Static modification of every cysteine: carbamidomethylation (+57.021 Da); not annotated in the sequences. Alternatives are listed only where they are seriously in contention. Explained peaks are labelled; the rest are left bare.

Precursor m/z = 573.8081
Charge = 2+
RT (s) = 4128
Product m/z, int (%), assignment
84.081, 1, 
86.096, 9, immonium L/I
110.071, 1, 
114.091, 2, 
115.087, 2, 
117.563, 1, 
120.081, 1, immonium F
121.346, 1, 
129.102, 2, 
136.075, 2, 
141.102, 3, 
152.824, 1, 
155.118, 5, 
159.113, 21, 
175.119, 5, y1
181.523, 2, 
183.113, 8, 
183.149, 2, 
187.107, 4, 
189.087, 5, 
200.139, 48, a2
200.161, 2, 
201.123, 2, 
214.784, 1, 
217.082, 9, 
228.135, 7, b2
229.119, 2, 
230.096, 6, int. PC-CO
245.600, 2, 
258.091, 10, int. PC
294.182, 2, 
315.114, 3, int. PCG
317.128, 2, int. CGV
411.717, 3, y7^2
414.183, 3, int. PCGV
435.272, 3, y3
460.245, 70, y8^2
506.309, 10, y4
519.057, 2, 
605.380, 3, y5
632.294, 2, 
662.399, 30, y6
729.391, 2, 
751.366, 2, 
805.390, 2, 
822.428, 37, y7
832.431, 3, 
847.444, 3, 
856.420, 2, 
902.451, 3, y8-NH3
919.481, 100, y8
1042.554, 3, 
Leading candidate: NLPCGVAFIR (high, 99%)
Elemental formula: C51H83N15O13S
Monoisotopic mass: 1145.6015 Da
Mass error: +0.1 ppm
Protein: Splicing factor 3b, subunit 3, putative (TGME49_230960, A0A125YIG4)
Position in protein: 1002-1011
Measured neutral mass: 1145.602 Da
Order taken from the database: N1-L2, F8-I9

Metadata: The sample originates from Toxoplasma gondii ME49. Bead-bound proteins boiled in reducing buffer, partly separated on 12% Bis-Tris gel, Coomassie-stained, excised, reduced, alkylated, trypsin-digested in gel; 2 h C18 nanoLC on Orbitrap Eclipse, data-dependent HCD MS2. Conditions of this sample: strain: ME49; extract: in-gel tryptic digest. Protein cleavage by trypsin. The instrument in this experiment was Orbitrap Eclipse.